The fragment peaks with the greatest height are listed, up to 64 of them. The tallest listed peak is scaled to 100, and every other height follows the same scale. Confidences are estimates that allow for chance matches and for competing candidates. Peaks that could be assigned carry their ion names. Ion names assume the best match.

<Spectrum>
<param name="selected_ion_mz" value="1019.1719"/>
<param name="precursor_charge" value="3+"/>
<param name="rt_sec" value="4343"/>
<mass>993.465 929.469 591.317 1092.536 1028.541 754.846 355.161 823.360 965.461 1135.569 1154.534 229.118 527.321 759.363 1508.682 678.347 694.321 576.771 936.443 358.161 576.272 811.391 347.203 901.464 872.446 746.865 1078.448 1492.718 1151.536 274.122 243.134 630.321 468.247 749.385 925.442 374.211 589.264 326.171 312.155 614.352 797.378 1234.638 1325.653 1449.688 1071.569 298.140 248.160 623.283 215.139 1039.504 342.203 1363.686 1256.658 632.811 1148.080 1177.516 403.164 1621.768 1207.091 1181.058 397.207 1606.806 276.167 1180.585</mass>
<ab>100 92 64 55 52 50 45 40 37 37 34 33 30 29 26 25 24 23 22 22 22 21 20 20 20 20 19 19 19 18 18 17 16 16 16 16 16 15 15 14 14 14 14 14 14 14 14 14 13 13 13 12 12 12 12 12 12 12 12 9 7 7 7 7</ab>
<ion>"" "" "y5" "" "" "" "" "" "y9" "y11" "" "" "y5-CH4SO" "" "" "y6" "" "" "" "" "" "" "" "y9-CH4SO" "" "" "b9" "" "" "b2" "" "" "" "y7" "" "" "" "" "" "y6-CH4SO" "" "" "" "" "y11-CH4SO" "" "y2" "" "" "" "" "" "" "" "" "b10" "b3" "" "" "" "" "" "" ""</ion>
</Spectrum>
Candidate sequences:
#1 LC(+57.02)EFDNVAEVESVLTTLGLSEASPM(+15.99)VTK 90%
Molecular formula: C131H215N31O48S2 | Protein: UPF0502 protein VSAL_II0605 (VSAL_II0605, B6ERM6) | Location: 123-150 | Observed mass: 3054.494 Da | Order taken from the database: L1-C2, F4-E9, E11-L17, G18-L19, S20-E21, P24-V26, T27-K28
Probable second peptide in the scan: IDLPAADPDRVAEEIEDIVGIEAM(+15.99)EATR [z=3] - b2 229.118, y2 276.167, b3 342.203, y3 347.203, y5 623.283, y6 694.321, y7 823.360, y8 936.443, y9 993.465, y10 1092.536, b12 1234.638, b13 1363.686, y13 1449.688, b14 1492.718

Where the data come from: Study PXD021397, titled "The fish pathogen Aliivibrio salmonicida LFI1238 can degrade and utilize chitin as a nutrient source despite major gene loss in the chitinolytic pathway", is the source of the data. The sample under study is from Aliivibrio salmonicida LFI1238. Conditions of this sample: strain: LFI1238; medium: minimal medium with 1% beta-chitin as sole carbon source; time: mid-exponential phase. The digest was prepared with trypsin. Instrument and fragmentation method: Q Exactive, HCD.